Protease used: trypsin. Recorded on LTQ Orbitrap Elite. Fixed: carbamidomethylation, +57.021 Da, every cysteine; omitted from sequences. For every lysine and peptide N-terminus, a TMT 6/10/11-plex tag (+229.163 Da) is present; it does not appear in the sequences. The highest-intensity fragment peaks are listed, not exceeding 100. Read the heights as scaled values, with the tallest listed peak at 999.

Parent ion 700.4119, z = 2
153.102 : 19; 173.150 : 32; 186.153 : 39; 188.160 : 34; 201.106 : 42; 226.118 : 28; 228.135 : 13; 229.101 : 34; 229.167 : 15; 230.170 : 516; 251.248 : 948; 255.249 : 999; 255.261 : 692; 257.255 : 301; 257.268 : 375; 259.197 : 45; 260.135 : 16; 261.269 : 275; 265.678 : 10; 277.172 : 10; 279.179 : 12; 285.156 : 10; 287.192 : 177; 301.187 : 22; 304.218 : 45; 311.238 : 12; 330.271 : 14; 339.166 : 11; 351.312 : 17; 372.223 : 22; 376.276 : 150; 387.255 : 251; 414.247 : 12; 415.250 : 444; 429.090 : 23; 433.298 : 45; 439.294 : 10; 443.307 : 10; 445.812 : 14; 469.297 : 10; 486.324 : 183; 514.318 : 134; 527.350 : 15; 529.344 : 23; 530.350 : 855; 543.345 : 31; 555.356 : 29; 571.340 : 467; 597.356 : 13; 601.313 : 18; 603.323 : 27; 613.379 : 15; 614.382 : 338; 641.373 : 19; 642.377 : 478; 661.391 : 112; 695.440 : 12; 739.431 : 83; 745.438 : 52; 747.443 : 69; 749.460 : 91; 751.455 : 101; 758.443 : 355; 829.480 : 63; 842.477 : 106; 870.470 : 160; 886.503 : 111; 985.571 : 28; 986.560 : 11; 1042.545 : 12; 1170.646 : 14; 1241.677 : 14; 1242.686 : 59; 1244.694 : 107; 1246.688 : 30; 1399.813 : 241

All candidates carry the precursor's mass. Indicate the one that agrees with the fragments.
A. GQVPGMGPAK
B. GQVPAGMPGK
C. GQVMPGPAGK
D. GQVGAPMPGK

GQVGAPMPGK (D). How many b and y ions does each candidate match? 6 for A, 11 for B, 7 for C and 15 for D.

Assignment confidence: firm
Labelled peaks:
201.11,int PM-CO
226.12,int GAP
228.14,int QV
229.10,int PM
230.17,tag ion
259.20,a1
285.16,int QVG
287.19,b1
376.28,y1
387.26,a2
415.25,b2
433.30,y2
486.32,a3
514.32,b3
530.35,y3
543.35,a4
571.34,b4
614.38,a5
642.38,b5
661.39,y4
739.43,b6
758.44,y5
829.48,y6
842.48,a7
870.47,b7
886.50,y7
985.57,y8
1399.81,prec